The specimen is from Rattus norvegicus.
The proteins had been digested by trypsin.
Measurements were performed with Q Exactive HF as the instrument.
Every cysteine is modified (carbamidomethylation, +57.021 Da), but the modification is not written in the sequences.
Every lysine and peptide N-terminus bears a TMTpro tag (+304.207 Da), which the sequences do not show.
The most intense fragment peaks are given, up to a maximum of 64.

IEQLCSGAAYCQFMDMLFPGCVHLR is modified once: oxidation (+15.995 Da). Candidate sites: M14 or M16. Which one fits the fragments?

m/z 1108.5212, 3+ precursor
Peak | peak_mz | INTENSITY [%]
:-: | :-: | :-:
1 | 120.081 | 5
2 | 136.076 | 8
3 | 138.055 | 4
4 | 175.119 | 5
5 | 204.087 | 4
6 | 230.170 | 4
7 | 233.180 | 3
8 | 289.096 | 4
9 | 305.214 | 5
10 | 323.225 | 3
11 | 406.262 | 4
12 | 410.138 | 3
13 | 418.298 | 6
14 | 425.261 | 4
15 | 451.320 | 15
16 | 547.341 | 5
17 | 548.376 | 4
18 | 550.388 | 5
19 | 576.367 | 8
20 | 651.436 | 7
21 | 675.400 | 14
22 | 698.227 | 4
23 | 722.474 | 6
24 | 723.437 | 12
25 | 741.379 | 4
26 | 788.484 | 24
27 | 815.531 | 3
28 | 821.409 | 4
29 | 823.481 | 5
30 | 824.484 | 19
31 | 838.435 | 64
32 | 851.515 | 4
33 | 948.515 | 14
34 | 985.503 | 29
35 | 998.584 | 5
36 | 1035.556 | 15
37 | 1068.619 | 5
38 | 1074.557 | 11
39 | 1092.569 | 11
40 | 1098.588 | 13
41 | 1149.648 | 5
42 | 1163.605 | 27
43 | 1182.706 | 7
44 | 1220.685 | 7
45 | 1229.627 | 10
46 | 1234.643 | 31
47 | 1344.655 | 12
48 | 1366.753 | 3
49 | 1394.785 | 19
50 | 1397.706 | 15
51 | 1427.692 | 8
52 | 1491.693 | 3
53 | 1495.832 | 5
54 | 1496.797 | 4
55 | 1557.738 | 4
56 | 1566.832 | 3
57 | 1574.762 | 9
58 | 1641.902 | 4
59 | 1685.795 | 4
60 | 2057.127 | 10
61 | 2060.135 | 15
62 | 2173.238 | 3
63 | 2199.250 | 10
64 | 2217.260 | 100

Compatible with y10+ at 1229.627 and y11+ at 1344.655: M14. Not compatible: M16. The modification is on M14: IEQLCSGAAYCQFM(ox)DMLFPGCVHLR.

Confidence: 99%
What each peak is:
| m/z | ion |
|---|---|
| 120.081 | F immonium |
| 136.076 | Y immonium |
| 175.119 | y1+ |
| 289.096 | internal CQ |
| 305.214 | intact tag |
| 410.138 | internal FM(ox)D |
| 418.298 | b1+ |
| 425.261 | y3+ |
| 547.341 | b2+ |
| 675.400 | b3+ |
| 741.379 | y6+ |
| 788.484 | b4+ |
| 821.409 | y7-NH3+ |
| 838.435 | y7+ |
| 948.515 | b5+ |
| 985.503 | y8+ |
| 1074.557 | b7-H2O+ |
| 1092.569 | b7+ |
| 1098.588 | y9+ |
| 1163.605 | b8+ |
| 1229.627 | y10+ |
| 1234.643 | b9+ |
| 1344.655 | y11+ |
| 1397.706 | b10+ |
| 1427.692 | y12-CH4SO+ |
| 1491.693 | y12+ |
| 1557.738 | b11+ |
| 1574.762 | y13-CH4SO+ |
| 1685.795 | b12+ |